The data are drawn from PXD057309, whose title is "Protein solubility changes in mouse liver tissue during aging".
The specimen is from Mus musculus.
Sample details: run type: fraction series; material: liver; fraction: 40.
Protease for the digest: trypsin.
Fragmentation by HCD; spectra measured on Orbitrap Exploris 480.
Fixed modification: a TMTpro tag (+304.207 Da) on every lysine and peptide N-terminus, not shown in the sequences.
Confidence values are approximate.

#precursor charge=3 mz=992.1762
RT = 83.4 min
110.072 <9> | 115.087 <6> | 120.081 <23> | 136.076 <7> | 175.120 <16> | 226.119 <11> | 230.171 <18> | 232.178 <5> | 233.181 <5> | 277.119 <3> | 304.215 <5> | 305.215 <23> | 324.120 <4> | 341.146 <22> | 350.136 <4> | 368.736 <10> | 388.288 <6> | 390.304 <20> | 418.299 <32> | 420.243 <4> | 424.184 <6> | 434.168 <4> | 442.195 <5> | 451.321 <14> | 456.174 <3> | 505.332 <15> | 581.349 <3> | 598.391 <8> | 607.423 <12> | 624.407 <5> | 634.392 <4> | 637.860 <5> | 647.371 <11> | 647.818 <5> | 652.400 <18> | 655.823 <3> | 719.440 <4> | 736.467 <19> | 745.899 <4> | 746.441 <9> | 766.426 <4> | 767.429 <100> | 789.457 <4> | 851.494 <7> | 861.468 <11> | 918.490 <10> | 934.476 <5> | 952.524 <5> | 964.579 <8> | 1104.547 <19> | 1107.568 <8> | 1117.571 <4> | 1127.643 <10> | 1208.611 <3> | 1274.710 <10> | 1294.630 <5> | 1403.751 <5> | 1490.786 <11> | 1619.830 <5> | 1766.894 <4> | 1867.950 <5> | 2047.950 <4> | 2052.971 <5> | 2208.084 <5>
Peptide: ISFDPQDTFESEFYLDEKR
Conf.: near certain
Close rivals: n/a
Modifications: only the fixed ones
Elemental formula: C123[13C]14H202N26[15N]4O43
Theoretical neutral mass: 2973.4893 Da
Bonds covered: 16 of 18
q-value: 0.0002
Neutral mass: 2973.507 Da
Order not shown by the fragments: P5-D7
Explained peaks: y_1 = 175.12, y_2 = 607.42, y_2^2 = 304.22, y_3 = 736.47, y_3^2 = 368.74, y_4 = 851.49, y_5 = 964.58, y_6 = 1127.64, y_7 = 1274.71, y_7^2 = 637.86, y_8 = 1403.75, y_9 = 1490.79, y_9^2 = 745.90, y_10 = 1619.83, y_11 = 1766.89, y_12 = 1867.95, y_12^2 = 934.48, y_15 = 2208.08, y_15^2 = 1104.55, b_1 = 418.30, b_2 = 505.33, b_3 = 652.40, b_4 = 767.43, b_7 = 1107.57, b_8 = 1208.61, y_3-NH3 = 719.44, b_3-H2O = 634.39, a_1 = 390.30, a_3 = 624.41, int. PQ = 226.12, int. FE = 277.12, int. DPQ = 341.15, int. SFD = 350.14, int. PQDT = 442.20, int. DPQD = 456.17, F immonium = 120.08, Y immonium = 136.08, tag ion = 305.22